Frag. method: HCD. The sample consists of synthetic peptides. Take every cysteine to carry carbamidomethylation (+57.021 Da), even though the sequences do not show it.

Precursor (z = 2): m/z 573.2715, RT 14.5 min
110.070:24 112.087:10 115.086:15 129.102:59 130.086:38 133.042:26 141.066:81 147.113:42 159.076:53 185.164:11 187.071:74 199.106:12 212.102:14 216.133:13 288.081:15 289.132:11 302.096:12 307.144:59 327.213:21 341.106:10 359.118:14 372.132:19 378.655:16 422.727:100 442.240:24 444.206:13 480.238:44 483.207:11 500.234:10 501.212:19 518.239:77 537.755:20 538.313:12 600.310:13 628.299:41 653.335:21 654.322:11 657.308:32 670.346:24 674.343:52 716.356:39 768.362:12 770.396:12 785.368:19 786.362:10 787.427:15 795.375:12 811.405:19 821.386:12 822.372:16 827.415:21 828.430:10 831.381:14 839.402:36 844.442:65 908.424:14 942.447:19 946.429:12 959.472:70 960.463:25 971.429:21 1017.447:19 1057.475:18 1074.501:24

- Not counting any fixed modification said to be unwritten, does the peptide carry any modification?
  Modifications to report: none.

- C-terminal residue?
  That is lysine (K).

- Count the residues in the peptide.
  Number of residues: 10.

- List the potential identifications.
    ADDGLRPNCK, firm

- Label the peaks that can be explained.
  - 112.09: imm. R-NH3
- 129.10: y1-H2O
- 130.09: y1-NH3
- 133.04: imm. C(cam)
- 147.11: y1
- 159.08: a2
- 187.07: b2
- 212.10: int PN
- 288.08: int DDG
- 289.13: y2-H2O
- 302.10: b3
- 307.14: y2
- 327.21: int GLR
- 341.11: b4-H2O
- 359.12: b4
- 372.13: int PNC
- 422.73: y7(2+)
- 442.24: int DGLR
- 480.24: y8(2+)
- 501.21: y4-NH3
- 518.24: y4
- 537.76: y9(2+)
- 600.31: a6
- 628.30: b6
- 657.31: y5-NH3
- 674.34: y5
- 770.40: y6-NH3
- 787.43: y6
- 811.41: a8
- 821.39: b8-H2O
- 822.37: b8-NH3
- 827.42: y7-NH3
- 839.40: b8
- 844.44: y7
- 942.45: y8-NH3
- 959.47: y8
- 1057.48: y9-NH3
- 1074.50: y9